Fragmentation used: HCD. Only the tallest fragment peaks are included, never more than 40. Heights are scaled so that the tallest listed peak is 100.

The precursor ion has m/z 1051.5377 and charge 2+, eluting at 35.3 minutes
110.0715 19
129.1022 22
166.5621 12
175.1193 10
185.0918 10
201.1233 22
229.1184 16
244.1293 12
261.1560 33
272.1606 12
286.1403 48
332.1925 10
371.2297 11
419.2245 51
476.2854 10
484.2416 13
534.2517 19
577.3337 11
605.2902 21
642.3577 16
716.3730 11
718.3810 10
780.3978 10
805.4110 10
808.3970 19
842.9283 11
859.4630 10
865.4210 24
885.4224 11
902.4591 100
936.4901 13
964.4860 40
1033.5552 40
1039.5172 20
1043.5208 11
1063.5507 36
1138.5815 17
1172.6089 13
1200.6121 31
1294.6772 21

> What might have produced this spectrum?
{"DLGLTGNHGVVHPSLADSANK": 0.99}

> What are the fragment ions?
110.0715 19 Imm-H
129.1022 22 y1-H2O
166.5621 12 ?
175.1193 10 ?
185.0918 10 PS internal
201.1233 22 a2
229.1184 16 b2
244.1293 12 y2-NH3
261.1560 33 y2
272.1606 12 GLT internal
286.1403 48 b3
332.1925 10 y3
371.2297 11 ?
419.2245 51 y4
476.2854 10 ?
484.2416 13 PSLAD internal
534.2517 19 y5
577.3337 11 ?
605.2902 21 y6
642.3577 16 ?
716.3730 11 y14++
718.3810 10 y7
780.3978 10 a8
805.4110 10 y8
808.3970 19 b8
842.9283 11 ?
859.4630 10 ?
865.4210 24 b9
885.4224 11 ?
902.4591 100 y9
936.4901 13 a10
964.4860 40 b10
1033.5552 40 ?
1039.5172 20 y10
1043.5208 11 ?
1063.5507 36 b11
1138.5815 17 y11
1172.6089 13 ?
1200.6121 31 b12
1294.6772 21 y13